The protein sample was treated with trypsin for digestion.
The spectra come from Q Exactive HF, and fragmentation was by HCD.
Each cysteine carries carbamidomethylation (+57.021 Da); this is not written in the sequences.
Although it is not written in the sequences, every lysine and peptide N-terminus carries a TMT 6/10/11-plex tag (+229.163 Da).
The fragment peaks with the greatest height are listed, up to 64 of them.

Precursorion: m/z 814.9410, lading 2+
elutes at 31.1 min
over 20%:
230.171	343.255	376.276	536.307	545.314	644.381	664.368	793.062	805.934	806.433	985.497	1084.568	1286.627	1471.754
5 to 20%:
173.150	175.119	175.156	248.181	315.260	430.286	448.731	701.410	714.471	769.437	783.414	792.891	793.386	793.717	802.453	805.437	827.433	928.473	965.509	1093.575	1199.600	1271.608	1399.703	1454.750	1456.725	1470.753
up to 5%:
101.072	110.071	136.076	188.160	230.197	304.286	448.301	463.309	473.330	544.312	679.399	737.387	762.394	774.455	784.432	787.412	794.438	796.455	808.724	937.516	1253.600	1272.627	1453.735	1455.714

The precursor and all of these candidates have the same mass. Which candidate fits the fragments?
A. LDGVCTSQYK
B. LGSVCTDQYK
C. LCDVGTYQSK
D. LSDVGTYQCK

D, LSDVGTYQCK. Ion matches (b and y): 4 for A, 4 for B, 5 for C and 18 for D.

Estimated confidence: 0.99
Ions assigned: 376.28 (y1), 536.31 (y2), 664.37 (y3), 827.43 (y4), 928.47 (y5), 985.50 (y6), 1084.57 (y7), 1199.60 (y8), 1286.63 (y9), 343.26 (b1), 430.29 (b2), 545.31 (b3), 644.38 (b4), 701.41 (b5), 802.45 (b6), 965.51 (b7), 1093.58 (b8), 1253.60 (b9), 784.43 (b6-H2O), 315.26 (a1), 774.46 (a6), 937.52 (a7), 805.93 (precursor-H2O(2+)), 806.43 (precursor-NH3(2+)), 101.07 (Imm-Q), 136.08 (Imm-Y), 230.17 (cleaved tag)